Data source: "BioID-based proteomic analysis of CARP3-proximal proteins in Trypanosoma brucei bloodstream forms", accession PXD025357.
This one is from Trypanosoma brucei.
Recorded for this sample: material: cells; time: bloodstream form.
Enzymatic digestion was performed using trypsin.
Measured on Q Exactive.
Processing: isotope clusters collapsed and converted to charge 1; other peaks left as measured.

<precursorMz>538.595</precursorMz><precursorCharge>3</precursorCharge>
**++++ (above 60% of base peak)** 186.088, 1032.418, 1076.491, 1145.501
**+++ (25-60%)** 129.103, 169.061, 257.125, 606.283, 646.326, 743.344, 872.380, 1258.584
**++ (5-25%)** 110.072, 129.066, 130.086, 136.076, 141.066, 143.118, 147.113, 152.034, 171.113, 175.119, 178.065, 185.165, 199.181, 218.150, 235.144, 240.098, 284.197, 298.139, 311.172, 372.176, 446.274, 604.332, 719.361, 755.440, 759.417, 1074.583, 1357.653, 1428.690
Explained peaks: 110.072 is imm H; 143.118 is internal AV-CO; 169.061 is b2-NH3; 171.113 is internal AV; 175.119 is y1; 186.088 is b2; 240.098 is b3-NH3; 257.125 is b3; 284.197 is internal AVI; 372.176 is y6²⁺; 606.283 is y5; 743.344 is y6; 872.380 is y7; 1032.418 is y8; 1145.501 is y9; 1258.584 is y10; 1357.653 is y11; 1428.690 is y12
Sequence: GQAVILC(cam)EHSNTER
Assignment confidence: almost certain, 99%
PTMs: carbamidomethylation on C7
Chemical formula: C65H108N22O24S
Theoretical neutral mass: 1612.7628 Da
Share of listed intensity explained: 58%
Cleavages seen: 9 of 13
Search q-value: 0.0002
Protein: NGG1 interacting factor 3-like (Tb11.02.5000, Q384V6)
Protein's organism: Trypanosoma brucei
Precursor neutral mass: 1612.763 Da
Order not shown by the fragments: G1-Q2, S10-E13